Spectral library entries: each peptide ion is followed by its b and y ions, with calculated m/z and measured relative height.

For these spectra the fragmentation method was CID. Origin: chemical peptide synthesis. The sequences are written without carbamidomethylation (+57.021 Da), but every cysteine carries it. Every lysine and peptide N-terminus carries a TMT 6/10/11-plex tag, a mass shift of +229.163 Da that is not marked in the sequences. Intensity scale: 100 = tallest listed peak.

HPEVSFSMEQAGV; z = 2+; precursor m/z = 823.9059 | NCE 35
367.229,8.0 b1
374.203,3.0 y4
464.282,1.0 b2
503.246,1.0 y5
507.266,4.0 b7^2
572.787,2.0 b8^2
593.324,5.0 b3
634.286,2.0 y6
637.308,27.0 b9^2
692.393,20.0 b4
701.337,91.0 b10^2
721.319,4.0 y7
736.856,100.0 b11^2
765.366,50.0 b12^2
779.425,7.0 b5
868.387,1.0 y8
926.493,10.0 b6
955.419,2.0 y9
1013.525,7.0 b7
1054.487,2.0 y10
1144.566,11.0 b8
1273.608,14.0 b9
1280.583,5.0 y12
1401.667,1.0 b10

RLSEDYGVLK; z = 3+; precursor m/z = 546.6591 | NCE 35
293.697,1.0 b3^2
376.276,14.0 y1
415.732,100.0 b5^2
489.360,26.0 y2
497.264,2.0 b6^2
525.775,5.0 b7^2
526.795,10.0 y7^2
575.309,7.0 b8^2
588.428,3.0 y3
631.851,7.0 b9^2
645.450,8.0 y4
808.513,20.0 y5
830.457,2.0 b5
923.540,1.0 y6
1050.542,3.0 b7
1149.610,1.0 b8

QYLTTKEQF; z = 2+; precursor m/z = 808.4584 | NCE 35
358.229,47.0 b1
521.292,44.0 b2
597.368,43.0 b6^2
634.376,40.0 b3
661.890,92.0 b7^2
725.919,100.0 b8^2
735.424,92.0 b4
780.445,21.0 y4
836.472,13.0 b5
881.493,32.0 y5
982.541,64.0 y6
1095.625,47.0 y7
1193.729,3.0 b6
1258.688,63.0 y8
1322.772,4.0 b7

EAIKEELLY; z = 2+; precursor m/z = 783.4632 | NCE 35
359.213,4.0 b1
430.250,4.0 b2
450.800,5.0 b4^2
515.321,15.0 b5^2
543.334,4.0 b3
579.842,69.0 b6^2
636.384,57.0 b7^2
692.926,100.0 b8^2
900.592,1.0 b4
1023.592,5.0 y6
1029.635,1.0 b5
1136.676,2.0 y7
1158.677,2.0 b6
1207.714,5.0 y8
1271.761,1.0 b7

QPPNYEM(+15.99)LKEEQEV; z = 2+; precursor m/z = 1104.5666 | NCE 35
358.229,33.3 b1
788.434,6.7 b9^2
852.955,13.3 b10^2
917.477,33.3 b11^2
925.956,100.0 y13^2
958.483,13.3 b6
981.506,13.3 b12^2
990.531,13.3 y6
1046.027,40.0 b13^2
1850.904,33.3 y13

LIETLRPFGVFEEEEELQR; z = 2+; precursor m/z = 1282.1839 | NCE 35
416.262,21.5 y3
456.338,12.7 b2
545.304,38.0 y4
585.381,27.9 b3
604.775,1.3 y9^2
628.882,1.3 b9^2
654.309,1.3 y10^2
674.347,40.5 y5
678.416,2.5 b10^2
686.429,25.3 b4
751.950,3.8 b11^2
756.354,3.8 y12^2
799.513,25.3 b5
803.389,43.0 y6
804.881,24.0 y13^2
816.472,8.9 b12^2
880.993,3.8 b13^2
882.931,8.9 y14^2
932.432,49.4 y7
939.473,38.0 y15^2
945.514,16.5 b14^2
955.614,41.8 b6
989.997,100.0 y16^2
1010.035,3.8 b15^2
1052.667,6.3 b7
1054.518,7.6 y17^2
1061.475,15.2 y8
1074.557,7.6 b16^2
1111.060,3.8 y18^2
1131.099,7.6 b17^2
1195.128,24.0 b18^2
1199.735,11.4 b8
1208.543,21.5 y9
1256.756,19.0 b9
1307.611,7.6 y10
1355.825,10.1 b10
1364.633,13.9 y11
1502.893,10.1 b11
1511.701,6.3 y12
1608.754,74.7 y13
1631.936,41.8 b12
1760.978,30.4 b13
1764.855,2.5 y14
1877.939,1.3 y15
1890.021,21.5 b14
1978.987,2.5 y16

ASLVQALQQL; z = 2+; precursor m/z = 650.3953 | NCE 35
260.160,17.3 y2
301.207,4.9 b1
388.239,21.0 b2
501.323,32.1 b3
572.340,24.7 y5
600.392,93.8 b4
700.399,23.4 y6
728.450,33.3 b5
799.467,44.5 y7
912.551,100.0 y8
999.583,1.2 y9
1040.630,60.5 b8

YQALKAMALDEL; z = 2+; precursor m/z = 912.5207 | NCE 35
393.234,3.0 b1
521.292,4.0 b2
567.358,13.0 b6^2
592.329,4.0 b3
632.878,21.0 b7^2
668.397,31.0 b8^2
705.413,4.0 b4
724.939,20.0 b9^2
782.452,100.0 b10^2
846.973,47.0 b11^2
1062.671,3.0 b5
1119.628,4.0 y8
1133.708,3.0 b6
1232.712,2.0 y9
1264.749,2.0 b7
1303.749,2.0 y10
1335.786,1.0 b8
1431.808,2.0 y11

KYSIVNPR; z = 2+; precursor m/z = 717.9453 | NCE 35
272.172,15.0 y2
343.203,1.0 y6^2
386.215,7.0 y3
475.807,26.0 b4^2
485.283,8.0 y4
525.342,27.0 b5^2
582.363,100.0 b6^2
587.428,52.0 b1
598.367,10.0 y5
630.889,33.0 b7^2
685.399,76.0 y6
750.491,11.0 b2
837.523,11.0 b3
848.462,45.0 y7
950.608,29.0 b4
1049.676,38.0 b5
1163.719,74.0 b6
1260.772,15.0 b7

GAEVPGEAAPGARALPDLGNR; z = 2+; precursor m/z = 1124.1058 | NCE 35
358.229,2.0 b2
459.267,54.0 y4
487.271,17.0 b3
586.340,16.0 b4
654.363,2.0 y13^2
671.347,5.0 y6
683.393,2.0 b5
689.881,3.0 y14^2
740.414,2.0 b6
784.431,2.0 y7
831.440,8.0 y17^2
855.468,5.0 y8
869.457,14.0 b7
880.974,29.0 y18^2
894.976,13.0 b17^2
940.494,5.0 b8
945.495,2.0 y19^2
981.014,2.0 y20^2
1011.569,10.0 y9
1037.050,16.0 b20^2
1082.607,6.0 y10
1236.681,5.0 y12
1307.718,2.0 y13
1378.755,11.0 y14
1392.743,4.0 b13
1463.780,3.0 b14
1576.865,7.0 b15
1661.872,4.0 y17
1760.940,2.0 y18
1788.944,100.0 b17
1902.028,1.0 b18
1959.050,1.0 b19

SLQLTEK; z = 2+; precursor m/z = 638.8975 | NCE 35
317.202,13.0 b1
376.276,40.0 y1
424.258,2.0 y5^2
430.286,13.0 b2
480.800,2.0 y6^2
505.318,16.0 y2
558.345,33.0 b3
606.366,100.0 y3
671.429,19.0 b4
719.450,27.0 y4
772.477,9.0 b5
847.509,18.0 y5
901.519,23.0 b6
960.593,10.0 y6

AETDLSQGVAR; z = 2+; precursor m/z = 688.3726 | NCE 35
246.156,1.0 y2
301.207,7.0 b1
345.224,1.0 y3
402.246,10.0 y4
423.227,4.0 y8^2
430.250,16.0 b2
530.305,5.0 y5
531.298,5.0 b3
617.337,7.0 y6
646.325,100.0 b4
730.421,98.0 y7
759.409,14.0 b5
845.448,7.0 y8
846.441,10.0 b6
946.495,21.0 y9
974.499,8.0 b7
1031.521,11.0 b8
1075.538,13.0 y10
1130.589,14.0 b9
1201.626,13.0 b10